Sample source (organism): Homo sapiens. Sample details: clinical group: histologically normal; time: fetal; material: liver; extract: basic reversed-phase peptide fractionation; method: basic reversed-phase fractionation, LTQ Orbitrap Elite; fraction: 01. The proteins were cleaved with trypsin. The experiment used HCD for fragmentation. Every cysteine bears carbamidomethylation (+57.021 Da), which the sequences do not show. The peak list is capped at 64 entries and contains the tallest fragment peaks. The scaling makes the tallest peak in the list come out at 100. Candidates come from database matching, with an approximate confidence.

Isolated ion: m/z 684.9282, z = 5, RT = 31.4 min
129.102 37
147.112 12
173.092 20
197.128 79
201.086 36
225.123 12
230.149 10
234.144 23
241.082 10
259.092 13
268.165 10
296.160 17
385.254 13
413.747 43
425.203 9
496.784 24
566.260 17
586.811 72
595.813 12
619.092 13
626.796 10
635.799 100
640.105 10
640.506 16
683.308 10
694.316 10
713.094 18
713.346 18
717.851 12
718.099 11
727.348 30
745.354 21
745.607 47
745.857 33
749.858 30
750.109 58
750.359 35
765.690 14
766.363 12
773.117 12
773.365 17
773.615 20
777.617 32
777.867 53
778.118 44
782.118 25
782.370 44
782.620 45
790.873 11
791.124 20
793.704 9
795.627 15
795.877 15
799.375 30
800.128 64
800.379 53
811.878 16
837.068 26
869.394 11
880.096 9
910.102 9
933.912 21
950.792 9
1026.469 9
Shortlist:
- [Gln->pyro-Glu]-QLAEEETKITDKGKEDKENRDQSAQCTASK, probability 99%
Elemental formula: C138H230N42O57S | Intensity explained: 25% | Protein: E3 ubiquitin-protein ligase HUWE1 (HUWE1, Q7Z6Z7) | Measured neutral mass: 3419.605 Da
Assigned peaks:
129.102 → y1-H2O
147.112 → y1
197.128 → a2
225.123 → b2
234.144 → y2
268.165 → a3
296.160 → b3
425.203 → b4
566.260 → y5
640.105 → y28(5+)
683.308 → y12(2+)
694.316 → y6
727.348 → y19(3+)
765.690 → y20(3+)
799.375 → y21(3+)
811.878 → y14(2+)
837.068 → y22(3+)
869.394 → y15(2+)
933.912 → y16(2+)
1026.469 → y18(2+)